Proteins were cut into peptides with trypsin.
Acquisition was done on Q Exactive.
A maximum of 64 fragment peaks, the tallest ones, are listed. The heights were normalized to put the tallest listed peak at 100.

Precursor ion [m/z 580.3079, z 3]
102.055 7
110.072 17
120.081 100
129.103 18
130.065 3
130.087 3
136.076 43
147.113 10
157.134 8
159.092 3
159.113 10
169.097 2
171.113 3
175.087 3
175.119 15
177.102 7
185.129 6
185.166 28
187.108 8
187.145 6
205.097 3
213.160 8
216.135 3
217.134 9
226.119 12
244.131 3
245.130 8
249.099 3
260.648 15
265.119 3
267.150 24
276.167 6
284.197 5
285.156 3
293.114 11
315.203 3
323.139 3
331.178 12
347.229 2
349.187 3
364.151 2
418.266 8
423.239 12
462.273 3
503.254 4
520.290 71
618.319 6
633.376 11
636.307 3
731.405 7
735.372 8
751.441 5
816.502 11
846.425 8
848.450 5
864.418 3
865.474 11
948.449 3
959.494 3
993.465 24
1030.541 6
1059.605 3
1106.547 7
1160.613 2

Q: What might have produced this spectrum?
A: LAQEHGVEELLPFTR
Estimated confidence: 99%

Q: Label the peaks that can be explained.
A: 175.119 [y(1)] | 276.167 [y(2)] | 423.239 [y(3)] | 520.290 [y(4)] | 260.648 [y(4)++] | 633.376 [y(5)] | 1160.613 [y(10)] | 185.129 [b(2)] | 636.307 [b(6)] | 735.372 [b(7)] | 864.418 [b(8)] | 993.465 [b(9)] | 1106.547 [b(10)] | 503.254 [y(4)-NH3] | 846.425 [b(8)-H2O] | 157.134 [a(2)] | 217.134 [PF-CO internal] | 245.130 [PF internal] | 102.055 [imm. E] | 110.072 [imm. H] | 120.081 [imm. F]

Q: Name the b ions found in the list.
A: b2, b6, b7, b8, b9 and b10.